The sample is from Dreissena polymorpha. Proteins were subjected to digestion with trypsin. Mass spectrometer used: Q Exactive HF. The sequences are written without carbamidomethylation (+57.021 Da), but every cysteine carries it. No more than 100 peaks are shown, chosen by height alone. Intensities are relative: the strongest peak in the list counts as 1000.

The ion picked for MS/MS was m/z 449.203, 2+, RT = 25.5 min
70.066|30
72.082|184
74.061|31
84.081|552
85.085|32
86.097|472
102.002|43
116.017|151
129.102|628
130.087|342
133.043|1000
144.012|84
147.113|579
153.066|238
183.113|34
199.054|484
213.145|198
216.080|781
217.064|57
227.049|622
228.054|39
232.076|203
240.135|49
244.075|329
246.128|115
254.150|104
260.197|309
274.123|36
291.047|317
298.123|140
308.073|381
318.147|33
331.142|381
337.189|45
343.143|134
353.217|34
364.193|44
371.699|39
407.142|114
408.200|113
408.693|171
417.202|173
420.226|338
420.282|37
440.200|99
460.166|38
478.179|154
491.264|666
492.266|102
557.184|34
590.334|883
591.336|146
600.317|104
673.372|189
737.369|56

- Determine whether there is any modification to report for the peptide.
  Yes - oxidation on M2.

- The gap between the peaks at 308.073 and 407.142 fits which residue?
  gap=99.069; residue=valine (V); residue mass=99.068

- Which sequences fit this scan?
  CM[+15.9949]VACLK
Match probability: 99%

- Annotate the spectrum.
  y_1 +K at 147.11, y_2 +L at 260.20, y_3 +C at 420.23, y_4 +A at 491.26, y_5 +V at 590.33, y_6 +M[+15.9949] at 737.37, b_2 +CM[+15.9949] at 308.07, b_3 +V at 407.14, b_4 +A at 478.18, y_1-H2O at 129.10, y_1-NH3 at 130.09, y_6-CH4SO at 673.37, b_2-CH4SO at 244.08, b_3-CH4SO at 343.14, b_4-H2O at 460.17, a_1 at 133.04, precursor-CH4SO++ at 417.20, precursor-H2O++ at 440.20, int. AC at 232.08, int. CL-CO at 246.13, int. CL at 274.12, int. M[+15.9949]VA at 318.15, int. VAC at 331.14, imm. V at 72.08, imm. K-NH3 at 84.08, imm. L/I at 86.10, imm. K-NH3 isotope at 85.09, y_4 isotope at 492.27, y_5 isotope at 591.34